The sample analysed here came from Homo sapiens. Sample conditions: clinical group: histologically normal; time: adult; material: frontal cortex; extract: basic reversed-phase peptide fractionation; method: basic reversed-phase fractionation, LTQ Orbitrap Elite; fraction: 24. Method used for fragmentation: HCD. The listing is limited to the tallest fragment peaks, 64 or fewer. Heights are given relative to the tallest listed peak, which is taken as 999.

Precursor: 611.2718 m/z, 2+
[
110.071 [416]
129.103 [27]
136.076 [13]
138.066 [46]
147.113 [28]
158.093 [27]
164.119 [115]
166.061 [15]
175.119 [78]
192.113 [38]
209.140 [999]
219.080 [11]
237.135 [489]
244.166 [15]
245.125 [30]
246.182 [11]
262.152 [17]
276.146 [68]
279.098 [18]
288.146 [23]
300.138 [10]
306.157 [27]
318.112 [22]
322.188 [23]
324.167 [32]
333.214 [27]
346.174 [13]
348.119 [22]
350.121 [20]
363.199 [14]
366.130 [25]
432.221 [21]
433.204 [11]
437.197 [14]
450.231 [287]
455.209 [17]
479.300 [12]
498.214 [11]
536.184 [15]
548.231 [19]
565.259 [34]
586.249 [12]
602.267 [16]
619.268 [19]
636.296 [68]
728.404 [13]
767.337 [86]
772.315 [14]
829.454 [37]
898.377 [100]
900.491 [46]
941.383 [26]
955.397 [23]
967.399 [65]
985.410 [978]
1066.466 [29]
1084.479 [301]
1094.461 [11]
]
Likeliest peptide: HVSMMADSTSR, very strong, 99%
Modified residues: none
Formula: C47H80N16O18S2
Mass error: +1.0 ppm
Bonds covered: 10 of 10
Source protein: V-type proton ATPase catalytic subunit A (ATP6V1A, P38606)
Position in protein: 343-353
Organism: Homo sapiens
Precursor neutral mass: 1220.529 Da
Order not shown by the fragments: none
Peak assignments:
m/z 110.071: H immonium
m/z 158.093: y1-NH3
m/z 175.119: y1
m/z 209.140: a2
m/z 219.080: SM internal
m/z 237.135: b2
m/z 245.125: y2-NH3
m/z 262.152: y2
m/z 306.157: b3-H2O
m/z 318.112: MAD internal
m/z 324.167: b3
m/z 346.174: y3-NH3
m/z 350.121: SMM internal
m/z 363.199: y3
m/z 432.221: y4-H2O
m/z 433.204: y4-NH3
m/z 437.197: b4-H2O
m/z 450.231: y4
m/z 455.209: b4
m/z 548.231: y5-NH3
m/z 565.259: y5
m/z 586.249: b5
m/z 602.267: parent-H2O^2
m/z 619.268: y6-NH3
m/z 636.296: y6
m/z 767.337: y7
m/z 772.315: b7
m/z 898.377: y8
m/z 967.399: y9-H2O
m/z 985.410: y9
m/z 1066.466: y10-H2O
m/z 1084.479: y10